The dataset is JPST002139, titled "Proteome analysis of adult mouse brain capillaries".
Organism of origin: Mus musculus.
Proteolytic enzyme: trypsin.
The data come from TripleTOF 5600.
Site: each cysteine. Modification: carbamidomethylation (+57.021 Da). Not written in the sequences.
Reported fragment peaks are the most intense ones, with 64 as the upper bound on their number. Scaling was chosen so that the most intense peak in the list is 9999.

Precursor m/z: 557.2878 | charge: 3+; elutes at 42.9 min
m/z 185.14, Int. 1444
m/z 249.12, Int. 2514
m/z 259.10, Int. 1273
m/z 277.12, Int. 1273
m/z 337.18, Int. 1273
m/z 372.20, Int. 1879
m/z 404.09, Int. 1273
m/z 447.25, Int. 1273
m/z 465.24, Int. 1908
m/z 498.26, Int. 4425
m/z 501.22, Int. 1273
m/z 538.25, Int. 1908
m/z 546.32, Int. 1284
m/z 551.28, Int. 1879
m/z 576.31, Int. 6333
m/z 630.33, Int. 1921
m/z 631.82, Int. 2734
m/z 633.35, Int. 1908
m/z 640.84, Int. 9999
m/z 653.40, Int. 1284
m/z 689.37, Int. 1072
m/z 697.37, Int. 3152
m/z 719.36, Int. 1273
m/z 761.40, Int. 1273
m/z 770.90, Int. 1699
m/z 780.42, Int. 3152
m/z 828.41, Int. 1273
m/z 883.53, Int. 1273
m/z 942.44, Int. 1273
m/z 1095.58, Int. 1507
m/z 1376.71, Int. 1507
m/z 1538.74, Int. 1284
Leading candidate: EFIEGVSQFSVKGDK
Estimated probability: 99%
Mods: none | Monoisotopic mass: 1668.8359 Da | Error: +3.4 ppm | Share of listed intensity explained: 65% | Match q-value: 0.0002 | Organism: Mus musculus | Precursor neutral mass: 1668.842 Da | Residues the ladder does not order: G5-V6, S7-Q8, K12-K15
Fragment annotation:
a2: 249.12
b2: 277.12
b3-H2O: 372.20
y4: 447.25
y9++: 498.26
y5: 546.32
precursor-H2O+++: 551.28
y11++: 576.31
y12-H2O++: 631.82
y6: 633.35
y12++: 640.84
y13++: 697.37
y14++: 770.90
y7: 780.42
y13-NH3: 1376.71